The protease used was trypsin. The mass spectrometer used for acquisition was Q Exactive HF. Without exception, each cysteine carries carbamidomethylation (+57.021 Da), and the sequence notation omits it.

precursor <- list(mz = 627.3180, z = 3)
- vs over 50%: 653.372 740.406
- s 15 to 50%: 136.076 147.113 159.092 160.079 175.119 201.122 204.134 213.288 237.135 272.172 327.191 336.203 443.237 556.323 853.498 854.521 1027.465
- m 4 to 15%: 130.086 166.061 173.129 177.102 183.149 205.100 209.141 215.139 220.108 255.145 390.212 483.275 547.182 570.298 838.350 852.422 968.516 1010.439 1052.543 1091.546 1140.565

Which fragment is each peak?
175.119 (y1 +R), 272.172 (y2 +P), 443.237 (y4 +GN), 556.323 (y5 +L), 653.372 (y6 +P), 327.191 (y6++), 740.406 (y7 +S), 853.498 (y8 +I), 968.516 (y9 +D), 237.135 (b2 +VH), 336.203 (b3 +V), 483.275 (b4 +F), 570.298 (b5 +S), 1027.465 (b9), 255.145 (y2-NH3), 1010.439 (b9-NH3), 209.141 (a2), 173.129 (int IS-CO), 201.122 (int IS)

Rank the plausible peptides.
#1 VHVFSNNNDISPLGNPR | confident, 99%